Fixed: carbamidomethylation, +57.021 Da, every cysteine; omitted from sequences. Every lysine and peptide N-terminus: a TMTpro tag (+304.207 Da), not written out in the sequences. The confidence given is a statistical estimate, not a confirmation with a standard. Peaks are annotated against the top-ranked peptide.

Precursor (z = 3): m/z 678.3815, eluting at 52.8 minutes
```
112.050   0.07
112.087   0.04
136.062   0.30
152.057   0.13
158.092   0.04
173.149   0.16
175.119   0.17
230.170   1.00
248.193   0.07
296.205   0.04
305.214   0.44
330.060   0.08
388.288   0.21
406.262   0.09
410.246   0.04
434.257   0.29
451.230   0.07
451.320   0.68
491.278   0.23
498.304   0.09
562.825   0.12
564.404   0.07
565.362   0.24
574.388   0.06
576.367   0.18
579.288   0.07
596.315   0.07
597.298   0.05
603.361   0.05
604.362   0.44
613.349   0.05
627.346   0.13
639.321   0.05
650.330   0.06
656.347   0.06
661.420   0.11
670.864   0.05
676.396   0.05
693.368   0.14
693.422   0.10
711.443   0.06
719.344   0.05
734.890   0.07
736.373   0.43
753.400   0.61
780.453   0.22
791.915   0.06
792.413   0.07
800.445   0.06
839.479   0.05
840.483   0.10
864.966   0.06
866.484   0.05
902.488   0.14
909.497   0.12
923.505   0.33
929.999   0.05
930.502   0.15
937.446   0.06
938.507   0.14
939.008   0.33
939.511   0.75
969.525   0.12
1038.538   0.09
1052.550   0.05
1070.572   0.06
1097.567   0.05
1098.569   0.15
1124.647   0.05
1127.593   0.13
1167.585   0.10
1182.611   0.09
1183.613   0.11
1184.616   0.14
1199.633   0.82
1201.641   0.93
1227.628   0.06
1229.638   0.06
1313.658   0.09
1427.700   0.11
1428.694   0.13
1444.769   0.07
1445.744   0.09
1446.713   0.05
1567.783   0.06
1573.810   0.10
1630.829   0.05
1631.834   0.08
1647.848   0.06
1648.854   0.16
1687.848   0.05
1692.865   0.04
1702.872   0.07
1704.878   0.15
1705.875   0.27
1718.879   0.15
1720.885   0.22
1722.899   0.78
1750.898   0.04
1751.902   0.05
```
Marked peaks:
y(1) +K: 451.320
y(2) +N: 565.362
y(3) +Q: 693.422
y(4) +S: 780.453
y(5) +E: 909.497
y(6) +E: 1038.538
y(7) +E: 1167.585
y(8)^2 +K: 800.445
b(1) +E: 434.257
b(3)^2 +KE: 498.304
b(4) +E: 1124.647
b(4)^2: 562.825
b(5)^2 +E: 627.346
b(6)^2 +S: 670.864
b(7)^2 +Q: 734.890
b(8)^2 +N: 791.915
y(3)-NH3: 676.396
a(1): 406.262
intact tag: 305.214
b(8)^2+i: 792.413
ID: EKEEESQNK (almost certain)
Modified residues: only the fixed ones | Chemical formula: C68[13C]21H148N16[15N]6O30 | Mass error: -1.6 ppm | Share of listed intensity explained: 19% | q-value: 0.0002 | Stretches of unproven order: none
Likely co-fragmented peptide: EGIPPQQQR [z=2] - y(1) 175.119, b(2) 491.278, b(3) 604.362, y(5) 656.347, y(6) 753.400, y(7) 866.484, y(8) 923.505

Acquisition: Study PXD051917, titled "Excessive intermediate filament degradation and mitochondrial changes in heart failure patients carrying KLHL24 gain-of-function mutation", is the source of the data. The sample is from Homo sapiens. Digestion protease: trypsin. Measured on Orbitrap Exploris 480 (HCD).